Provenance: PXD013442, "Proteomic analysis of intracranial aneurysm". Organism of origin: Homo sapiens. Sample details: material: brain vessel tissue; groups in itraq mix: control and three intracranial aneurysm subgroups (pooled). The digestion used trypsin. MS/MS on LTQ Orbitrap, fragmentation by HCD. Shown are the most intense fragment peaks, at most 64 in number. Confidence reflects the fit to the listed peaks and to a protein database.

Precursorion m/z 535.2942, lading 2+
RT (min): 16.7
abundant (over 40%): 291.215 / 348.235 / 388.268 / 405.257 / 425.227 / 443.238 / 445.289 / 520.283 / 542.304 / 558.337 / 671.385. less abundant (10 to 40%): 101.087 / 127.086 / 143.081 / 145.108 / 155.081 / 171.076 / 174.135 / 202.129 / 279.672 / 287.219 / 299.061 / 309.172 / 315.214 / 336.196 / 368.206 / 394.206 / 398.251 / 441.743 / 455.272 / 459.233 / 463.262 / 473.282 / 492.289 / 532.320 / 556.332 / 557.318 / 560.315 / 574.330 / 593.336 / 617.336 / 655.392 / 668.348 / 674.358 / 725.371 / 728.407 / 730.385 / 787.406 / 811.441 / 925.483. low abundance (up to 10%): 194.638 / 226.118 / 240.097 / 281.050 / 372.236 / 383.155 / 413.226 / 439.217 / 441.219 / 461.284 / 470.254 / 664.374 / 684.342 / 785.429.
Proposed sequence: [+144.1021]-NFATSNK[+144.1021]
Assignment confidence: 90%
Alternatives: none close
Modifications: an iTRAQ 4-plex tag on the N-terminus and an iTRAQ 4-plex tag on K7; Chemical formula: C41[13C]6H76N12[15N]2O14; Calculated mass: 1068.5807 Da; Mass error: -6.4 ppm; Bond coverage: 6 of 6; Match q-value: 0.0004
Labelled peaks: y1 at 291.215, y2 at 405.257, y3 at 492.289, y4 at 593.336, y5 at 664.374, y6 at 811.441, whole tag at 145.108